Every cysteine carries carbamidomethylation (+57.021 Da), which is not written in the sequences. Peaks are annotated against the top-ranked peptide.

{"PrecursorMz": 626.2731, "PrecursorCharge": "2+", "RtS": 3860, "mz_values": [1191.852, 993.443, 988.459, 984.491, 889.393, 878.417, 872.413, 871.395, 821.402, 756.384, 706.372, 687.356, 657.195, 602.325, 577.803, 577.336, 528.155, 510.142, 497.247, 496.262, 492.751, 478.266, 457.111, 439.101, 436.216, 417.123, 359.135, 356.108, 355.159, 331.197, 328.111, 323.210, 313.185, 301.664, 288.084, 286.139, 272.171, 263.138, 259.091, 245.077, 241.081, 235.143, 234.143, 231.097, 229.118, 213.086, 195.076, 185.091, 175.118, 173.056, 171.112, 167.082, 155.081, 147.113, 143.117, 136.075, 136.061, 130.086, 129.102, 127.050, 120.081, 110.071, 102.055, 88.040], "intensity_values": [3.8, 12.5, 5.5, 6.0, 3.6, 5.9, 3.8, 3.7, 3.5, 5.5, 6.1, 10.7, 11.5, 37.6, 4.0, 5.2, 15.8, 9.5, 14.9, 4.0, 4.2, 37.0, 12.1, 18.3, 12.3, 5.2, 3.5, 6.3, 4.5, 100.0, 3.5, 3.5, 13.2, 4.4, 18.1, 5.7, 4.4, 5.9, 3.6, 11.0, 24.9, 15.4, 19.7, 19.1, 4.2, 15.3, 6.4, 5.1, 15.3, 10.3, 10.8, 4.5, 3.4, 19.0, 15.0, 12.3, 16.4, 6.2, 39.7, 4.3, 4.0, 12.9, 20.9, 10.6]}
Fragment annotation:
m/z 88.04: D immonium
m/z 102.06: a1
m/z 120.08: F immonium
m/z 129.10: y1-H2O
m/z 130.09: y1-NH3
m/z 147.11: y1
m/z 167.08: PS-H2O internal
m/z 173.06: DG internal
m/z 185.09: PS internal
m/z 229.12: EV internal
m/z 231.10: a2
m/z 234.14: y2
m/z 241.08: b2-H2O
m/z 245.08: ED internal
m/z 259.09: b2
m/z 288.08: DGD internal
m/z 313.19: y3-H2O
m/z 331.20: y3
m/z 356.11: b3-H2O
m/z 417.12: EDGD internal
m/z 478.27: y4
m/z 528.16: b5-H2O
m/z 577.34: y5
m/z 657.20: b6-H2O
m/z 706.37: y6
m/z 821.40: y7
m/z 878.42: y8
m/z 993.44: y9
Leading candidate: EEDGDEVFPSK
Conf.: confident
Share of listed intensity explained: 58%; Cleavages seen: 9 of 10; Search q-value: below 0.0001; Residues the ladder does not order: none

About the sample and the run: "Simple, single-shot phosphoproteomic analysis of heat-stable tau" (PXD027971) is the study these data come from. Organisms in this study: Macaca mulatta and Rattus norvegicus. Sample conditions: material: dorsolateral prefrontal cortex; time: 15.5 years of age; age group: young; extract: heat-stable fraction, TiO2 phosphopeptide enrichment. Digestion: trypsin. MS instrument: Q Exactive.